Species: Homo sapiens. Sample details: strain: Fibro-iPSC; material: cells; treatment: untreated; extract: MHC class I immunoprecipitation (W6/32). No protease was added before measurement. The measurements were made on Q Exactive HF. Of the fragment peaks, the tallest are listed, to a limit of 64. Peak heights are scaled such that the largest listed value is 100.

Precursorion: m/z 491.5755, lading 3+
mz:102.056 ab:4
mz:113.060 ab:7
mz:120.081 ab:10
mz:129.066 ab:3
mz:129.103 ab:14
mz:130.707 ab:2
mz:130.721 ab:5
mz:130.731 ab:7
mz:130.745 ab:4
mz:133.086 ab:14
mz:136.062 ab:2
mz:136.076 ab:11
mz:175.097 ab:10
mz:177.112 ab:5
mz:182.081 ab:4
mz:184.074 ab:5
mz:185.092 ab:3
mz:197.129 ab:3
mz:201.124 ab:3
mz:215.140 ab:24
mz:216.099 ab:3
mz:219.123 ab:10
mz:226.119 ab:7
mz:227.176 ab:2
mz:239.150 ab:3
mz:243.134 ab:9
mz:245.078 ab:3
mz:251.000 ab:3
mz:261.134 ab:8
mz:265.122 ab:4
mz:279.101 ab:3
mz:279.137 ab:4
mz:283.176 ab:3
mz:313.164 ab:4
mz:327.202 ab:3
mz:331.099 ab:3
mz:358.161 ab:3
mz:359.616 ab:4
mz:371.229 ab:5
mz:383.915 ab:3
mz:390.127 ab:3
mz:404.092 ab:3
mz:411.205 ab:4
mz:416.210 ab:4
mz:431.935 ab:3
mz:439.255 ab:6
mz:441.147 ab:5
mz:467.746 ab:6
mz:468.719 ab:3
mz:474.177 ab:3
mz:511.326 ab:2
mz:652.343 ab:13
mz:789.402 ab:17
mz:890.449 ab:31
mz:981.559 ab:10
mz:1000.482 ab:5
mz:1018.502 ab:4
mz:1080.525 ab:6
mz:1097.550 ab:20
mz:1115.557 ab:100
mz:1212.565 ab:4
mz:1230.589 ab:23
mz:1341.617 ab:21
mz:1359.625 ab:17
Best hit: LEDPQTHSNRIY (99%)
Elemental formula: C63H97N19O22
Monoisotopic mass: 1471.7056 Da
Precursor mass error: -0.6 ppm
Share of listed intensity explained: 58%
Backbone bonds with an ion: 8 of 11
Protein's organism: Homo sapiens
Precursor neutral mass: 1471.705 Da
Order taken from the database: S8-I11
Peak labels:
y9: 1115.557
y7: 890.449
a2: 215.140
y10: 1230.589
y11-H2O: 1341.617
y9-H2O: 1097.550
y11: 1359.625
y6: 789.402
y5: 652.343
imm Y: 136.076
b2: 243.134
internal PQ: 226.119
y8: 1018.502
y1: 182.081
imm E: 102.056
internal ED: 245.078
b3: 358.161